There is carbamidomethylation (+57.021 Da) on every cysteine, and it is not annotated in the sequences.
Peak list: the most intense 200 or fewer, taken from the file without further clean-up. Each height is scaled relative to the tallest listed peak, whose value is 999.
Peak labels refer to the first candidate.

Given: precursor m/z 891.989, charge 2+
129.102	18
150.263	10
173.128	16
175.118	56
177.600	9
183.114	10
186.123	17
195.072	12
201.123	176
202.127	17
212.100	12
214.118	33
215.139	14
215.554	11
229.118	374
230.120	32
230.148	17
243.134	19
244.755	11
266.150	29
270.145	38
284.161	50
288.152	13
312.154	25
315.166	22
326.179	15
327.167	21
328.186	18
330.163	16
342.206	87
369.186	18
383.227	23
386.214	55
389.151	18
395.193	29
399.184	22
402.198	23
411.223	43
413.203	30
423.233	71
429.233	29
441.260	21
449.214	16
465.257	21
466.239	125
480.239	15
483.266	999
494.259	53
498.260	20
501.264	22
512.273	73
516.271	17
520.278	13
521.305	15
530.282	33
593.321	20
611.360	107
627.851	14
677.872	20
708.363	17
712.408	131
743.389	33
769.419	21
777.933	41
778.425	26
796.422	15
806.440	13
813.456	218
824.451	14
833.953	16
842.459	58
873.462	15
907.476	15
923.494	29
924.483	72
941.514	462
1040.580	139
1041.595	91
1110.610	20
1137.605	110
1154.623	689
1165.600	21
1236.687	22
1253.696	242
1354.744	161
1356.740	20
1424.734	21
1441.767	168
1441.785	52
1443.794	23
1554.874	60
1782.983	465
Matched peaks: 175.118 [y1], 386.214 [y3], 483.266 [y4], 611.360 [y5], 712.408 [y6], 813.456 [y7], 941.514 [y8], 1040.580 [y9], 1154.623 [y10], 1253.696 [y11], 1354.744 [y12], 677.872 [y12++], 1441.767 [y13], 777.933 [y14++], 229.118 [b2], 429.233 [b4], 530.282 [b5], 743.389 [b7], 842.459 [b8], 369.186 [y3-NH3], 465.257 [y4-H2O], 466.239 [y4-NH3], 796.422 [y7-NH3], 923.494 [y8-H2O], 924.483 [y8-NH3], 1137.605 [y10-NH3], 1424.734 [y13-NH3], 769.419 [y14-NH3++], 411.223 [b4-H2O], 512.273 [b5-H2O], 824.451 [b8-H2O], 201.123 [a2], 186.123 [internal VN-CO], 212.100 [internal PN], 214.118 [internal VN], 215.139 [internal EL-CO], 230.148 [internal TK], 243.134 [internal EL], 270.145 [internal STV-H2O], 288.152 [internal STV], 312.154 [internal ELS-H2O], 315.166 [internal TVN], 330.163 [internal ELS], 402.198 [internal STVN], 202.127 [a2 isotope], 230.120 [b2 isotope]
Peptide: VELSTVNVQTTKPPNR, high, 99%
Elemental formula: C76H131N23O26
Intensity explained: 76%
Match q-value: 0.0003
Precursor neutral mass: 1781.963 Da

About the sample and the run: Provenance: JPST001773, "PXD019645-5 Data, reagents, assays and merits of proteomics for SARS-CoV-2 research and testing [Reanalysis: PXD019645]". Protease used: trypsin. Note that the instrument was Orbitrap Fusion Lumos.